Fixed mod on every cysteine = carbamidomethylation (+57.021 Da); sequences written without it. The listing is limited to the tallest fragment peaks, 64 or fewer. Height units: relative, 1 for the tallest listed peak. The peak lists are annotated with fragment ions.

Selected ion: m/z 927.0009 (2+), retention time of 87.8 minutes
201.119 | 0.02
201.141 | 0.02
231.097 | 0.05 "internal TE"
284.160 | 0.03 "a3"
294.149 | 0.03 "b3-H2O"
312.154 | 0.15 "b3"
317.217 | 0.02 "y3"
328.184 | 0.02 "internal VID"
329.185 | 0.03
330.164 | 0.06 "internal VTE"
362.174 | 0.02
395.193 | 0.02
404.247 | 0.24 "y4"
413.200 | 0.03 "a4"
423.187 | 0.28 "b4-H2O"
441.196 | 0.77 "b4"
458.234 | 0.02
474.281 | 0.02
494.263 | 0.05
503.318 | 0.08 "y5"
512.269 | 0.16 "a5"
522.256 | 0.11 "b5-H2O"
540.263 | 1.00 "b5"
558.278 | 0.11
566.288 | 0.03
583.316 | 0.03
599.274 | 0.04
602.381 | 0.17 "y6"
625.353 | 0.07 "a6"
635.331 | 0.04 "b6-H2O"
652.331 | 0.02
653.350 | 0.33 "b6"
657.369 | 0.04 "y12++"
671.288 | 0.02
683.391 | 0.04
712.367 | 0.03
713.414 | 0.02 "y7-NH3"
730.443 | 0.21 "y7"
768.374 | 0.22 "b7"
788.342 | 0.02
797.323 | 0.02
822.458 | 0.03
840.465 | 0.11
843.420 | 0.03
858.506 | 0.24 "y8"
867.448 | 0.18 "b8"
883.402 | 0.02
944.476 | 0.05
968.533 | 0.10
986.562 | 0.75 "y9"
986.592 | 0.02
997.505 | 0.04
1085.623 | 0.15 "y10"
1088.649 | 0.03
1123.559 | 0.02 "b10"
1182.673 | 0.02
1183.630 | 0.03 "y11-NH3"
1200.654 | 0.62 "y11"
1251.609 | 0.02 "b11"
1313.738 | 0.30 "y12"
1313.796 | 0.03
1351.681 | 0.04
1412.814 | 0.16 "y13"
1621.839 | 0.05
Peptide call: (-17.03)-QVTEVIDVQQQVVSGLK, 0.99
Molecular formula: C81H137N21O28 | Precursor mass error: -3.7 ppm | Bonds covered: 12 of 16 | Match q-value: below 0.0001 | Order taken from the database: Q1-T3, G15-K17

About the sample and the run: The digestion used trypsin. Acquisition instrument: timsTOF Pro.